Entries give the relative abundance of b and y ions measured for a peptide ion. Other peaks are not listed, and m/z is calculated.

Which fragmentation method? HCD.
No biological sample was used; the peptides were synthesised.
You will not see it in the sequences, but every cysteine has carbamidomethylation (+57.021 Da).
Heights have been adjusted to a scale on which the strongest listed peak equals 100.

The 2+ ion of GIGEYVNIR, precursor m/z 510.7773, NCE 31
171.113	34% = b2
175.119	15% = y1
228.134	12% = b3
288.203	6% = y2
332.692	3% = y5^2+
357.177	2% = b4
402.246	15% = y3
425.725	1% = y7^2+
501.314	20% = y4
664.378	45% = y5
793.420	9% = y6
846.436	1% = b8
850.442	100% = y7

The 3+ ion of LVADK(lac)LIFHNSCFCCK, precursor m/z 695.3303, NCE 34
147.113	32% = y1
213.160	100% = b2
284.197	7% = b3
599.340	6% = b5

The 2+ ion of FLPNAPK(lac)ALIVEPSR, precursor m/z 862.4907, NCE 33
175.119	4% = y1
261.160	4% = b2
262.151	1% = y2
358.213	1% = b3
359.204	24% = y3
472.255	1% = b4
488.246	11% = y4
542.822	1% = y9^2+
543.293	2% = b5
587.315	16% = y5
591.348	30% = y10^2+
626.867	6% = y11^2+
683.888	1% = y12^2+
700.399	18% = y6
732.414	17% = y13^2+
788.956	1% = y14^2+
813.483	18% = y7
840.461	1% = b7
884.520	23% = y8
1084.636	10% = y9
1181.689	100% = y10
1252.726	20% = y11
1366.769	9% = y12
1463.822	17% = y13

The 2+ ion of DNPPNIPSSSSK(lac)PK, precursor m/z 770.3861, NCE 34
147.113	21% = y1
230.077	25% = b2
244.166	45% = y2
327.130	4% = b3
444.282	3% = y3
607.325	5% = y11^2+
651.310	9% = b6
655.851	92% = y12^2+
705.378	8% = y6
792.410	5% = y7
889.463	100% = y8
1002.547	9% = y9
1116.589	7% = y10
1213.642	24% = y11
1310.695	11% = y12

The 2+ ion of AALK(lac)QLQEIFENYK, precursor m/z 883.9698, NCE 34
143.081	15% = b2
147.113	50% = y1
256.166	36% = b3
310.176	34% = y2
413.245	9% = b7^2+
424.219	62% = y3
456.282	38% = b4
553.262	41% = y4
700.330	100% = y5
813.414	46% = y6
942.457	54% = y7
954.525	7% = b8
1067.609	8% = b9
1070.515	49% = y8
1183.599	87% = y9
1311.658	56% = y10
1511.774	17% = y11
1624.858	5% = y12

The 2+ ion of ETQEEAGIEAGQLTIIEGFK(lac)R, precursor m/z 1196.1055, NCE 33
175.119	90% = y1
359.156	28% = b3
579.325	100% = y4
708.367	43% = y5
821.452	78% = y6
1333.747	56% = y11
1404.785	39% = y12